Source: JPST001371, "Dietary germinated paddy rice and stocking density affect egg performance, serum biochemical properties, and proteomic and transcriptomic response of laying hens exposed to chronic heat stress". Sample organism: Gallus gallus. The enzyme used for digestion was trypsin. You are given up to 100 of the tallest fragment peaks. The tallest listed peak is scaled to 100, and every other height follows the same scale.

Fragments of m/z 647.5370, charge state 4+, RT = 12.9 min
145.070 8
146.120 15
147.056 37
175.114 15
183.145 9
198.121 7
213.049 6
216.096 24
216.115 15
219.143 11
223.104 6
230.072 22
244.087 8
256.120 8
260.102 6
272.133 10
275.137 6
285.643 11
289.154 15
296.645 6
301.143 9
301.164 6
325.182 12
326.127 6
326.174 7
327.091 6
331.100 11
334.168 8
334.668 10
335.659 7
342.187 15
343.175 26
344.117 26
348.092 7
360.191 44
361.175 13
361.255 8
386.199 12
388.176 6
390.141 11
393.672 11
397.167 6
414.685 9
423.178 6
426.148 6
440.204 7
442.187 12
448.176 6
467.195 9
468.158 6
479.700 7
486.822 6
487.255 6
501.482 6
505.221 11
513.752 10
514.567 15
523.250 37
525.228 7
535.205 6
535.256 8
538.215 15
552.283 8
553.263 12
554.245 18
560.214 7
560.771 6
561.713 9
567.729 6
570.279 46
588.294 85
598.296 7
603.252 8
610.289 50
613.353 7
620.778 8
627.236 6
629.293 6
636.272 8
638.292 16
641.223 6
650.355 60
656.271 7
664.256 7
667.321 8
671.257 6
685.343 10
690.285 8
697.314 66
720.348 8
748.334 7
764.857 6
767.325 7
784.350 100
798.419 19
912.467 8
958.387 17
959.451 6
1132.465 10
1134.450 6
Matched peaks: y1 +R 175.114; y2 +N 289.154; y3 +A 360.191; y4 +Y 523.250; y5 +S 610.289; y6 +S 697.314; y7 +S 784.350; y8 +C[+71.0371] 958.387; y8(2+) 479.700; y9 +C[+71.0371] 1132.465; b3 +KQE 386.199; b4 +T 487.255; b5 +T 588.294; b6 +P 685.343; b6(2+) 343.175; b7 +I 798.419; b8 +N 912.467; y2-NH3 272.133; y3-H2O 342.187; y5-H2O(2+) 296.645; y7-NH3 767.325; b5-H2O 570.279; b5-H2O(2+) 285.643; b6-H2O 667.321; b6-H2O(2+) 334.168; b6-NH3(2+) 334.668; int. SQ 216.096; int. ND 230.072; int. NVS 301.143; int. PIN 325.182; int. NDN 344.117; int. SQC[+71.0371] 390.141; int. PIND 440.204; int. PINDN 554.245
Leading candidate: KQETTPINDNVSQC[+71.0371]C[+71.0371]SSSYANR (0.90)
Species: Gallus gallus